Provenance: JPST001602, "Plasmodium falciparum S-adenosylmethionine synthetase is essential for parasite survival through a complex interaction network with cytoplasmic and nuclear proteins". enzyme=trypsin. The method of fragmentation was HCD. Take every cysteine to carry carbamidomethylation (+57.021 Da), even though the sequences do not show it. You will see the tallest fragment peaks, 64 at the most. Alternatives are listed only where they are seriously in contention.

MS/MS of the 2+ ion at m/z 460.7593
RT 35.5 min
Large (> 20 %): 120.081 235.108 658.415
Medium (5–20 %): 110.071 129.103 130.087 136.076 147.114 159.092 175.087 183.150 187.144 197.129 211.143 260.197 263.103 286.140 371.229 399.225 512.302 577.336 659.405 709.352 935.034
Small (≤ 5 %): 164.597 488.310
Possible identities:
* DFGLDIIK (prob. 95%)
Elemental formula: C43H69N9O13
Monoisotopic mass: 919.5015 Da
Matched intensity: 69%
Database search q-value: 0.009
Explained peaks: 120.081: imm F; 129.103: y1-H2O; 130.087: y1-NH3; 147.114: y1; 235.108: a2; 260.197: y2; 263.103: b2; 286.140: internal GLD; 399.225: internal GLDI; 488.310: y4; 658.415: y6